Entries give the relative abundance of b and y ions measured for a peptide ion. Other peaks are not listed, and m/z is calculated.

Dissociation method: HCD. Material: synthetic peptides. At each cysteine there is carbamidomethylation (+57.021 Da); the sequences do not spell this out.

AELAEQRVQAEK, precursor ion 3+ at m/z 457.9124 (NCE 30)
147.113 130 y1
201.087 340 b2
276.155 50 y2
314.171 60 b3
347.193 70 y3
429.743 130 y7^2+
475.251 30 y4
494.265 180 y8^2+
529.783 549 y9^2+
586.325 999 y10^2+
650.846 150 y11^2+
858.479 20 y7
987.522 50 y8
1025.537 100 b9
1058.559 30 y9

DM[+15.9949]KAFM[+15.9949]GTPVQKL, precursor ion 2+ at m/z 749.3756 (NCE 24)
260.197 500 y2
263.070 180 b2
388.255 240 y3
391.165 140 b3
462.202 230 b4
487.324 20 y4
555.752 40 b10^2+
584.377 679 y5
609.270 130 b5
618.344 360 y11^2+
619.781 90 b11^2+
683.828 130 b12^2+
691.862 999 y12^2+
742.446 190 y7
756.305 140 b6
813.327 30 b7
889.481 170 y8
914.375 400 b8
1036.550 230 y9
1107.587 270 y10
1110.496 230 b10
1235.682 50 y11
1238.554 220 b11

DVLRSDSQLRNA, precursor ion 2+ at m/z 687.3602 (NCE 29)
585.815 200 b10^2+
629.847 999 y11^2+
686.347 400 b6
688.374 400 y6

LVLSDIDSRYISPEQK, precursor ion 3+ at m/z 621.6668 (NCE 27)
147.113 60 y1
213.160 260 b2
275.171 30 y2
326.244 20 b3
501.267 60 y4
554.293 80 y9^2+
588.299 40 y5
611.807 20 y10^2+
668.349 60 y11^2+
725.862 100 y12^2+
769.378 350 y13^2+
825.920 999 y14^2+
875.455 100 y15^2+

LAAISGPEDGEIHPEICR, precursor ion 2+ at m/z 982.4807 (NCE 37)
175.119 90 y1
185.128 599 b2
256.166 609 b3
335.150 90 y2
448.234 170 y3
555.772 30 y9^2+
577.276 30 y4
674.329 999 y5
726.333 130 y12^2+
754.844 100 y13^2+
798.360 130 y14^2+
811.388 450 y6
924.472 230 y7
1110.536 430 y9
1225.563 160 y10
1451.658 200 y12
1508.680 220 y13
1595.712 310 y14

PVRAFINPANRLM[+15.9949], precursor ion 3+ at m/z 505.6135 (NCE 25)
166.053 999 y1
197.128 20 b2
279.137 300 y2
286.171 100 b5^2+
342.713 90 b6^2+
353.230 20 b3
359.189 689 y6^2+
399.735 519 b7^2+
416.211 90 y7^2+
435.238 20 y3
448.261 130 b8^2+
483.780 30 b9^2+
549.281 320 y4
571.335 210 b5
618.852 20 b11^2+
620.318 160 y5
659.856 30 y11^2+
675.394 20 b12^2+
684.419 240 b6
709.390 10 y12^2+
717.371 569 y6
798.462 330 b7
831.414 40 y7

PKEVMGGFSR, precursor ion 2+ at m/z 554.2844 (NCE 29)
175.119 60 y1
226.155 360 b2
355.198 230 b3
409.219 10 y3
454.266 100 b4
466.241 40 y4
505.758 410 y9^2+
523.262 290 y5
585.307 60 b5
654.303 460 y6
753.371 390 y7
882.414 999 y8
1010.509 110 y9

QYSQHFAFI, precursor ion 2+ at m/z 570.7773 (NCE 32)
132.102 732 y1
279.170 999 y2
292.129 113 b2
322.643 42 b5^2+
379.161 70 b3
396.177 56 b6^2+
431.696 56 b7^2+
505.230 42 b8^2+
634.335 141 y5
644.279 155 b5
791.347 113 b6
849.425 141 y7
862.384 225 b7
1009.453 84 b8
1012.489 56 y8

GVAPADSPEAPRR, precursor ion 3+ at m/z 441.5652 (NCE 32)
157.097 420 b2
175.119 90 y1
228.134 80 b3
250.159 140 y4^2+
363.206 130 y6^2+
406.722 999 y7^2+
428.273 40 y3
464.236 370 y8^2+
499.310 70 y4
499.754 719 y9^2+
548.281 819 y10^2+
574.788 20 b12^2+
583.799 250 y11^2+
628.353 10 y5
725.405 60 y6
812.437 30 y7
927.464 20 y8
998.501 20 y9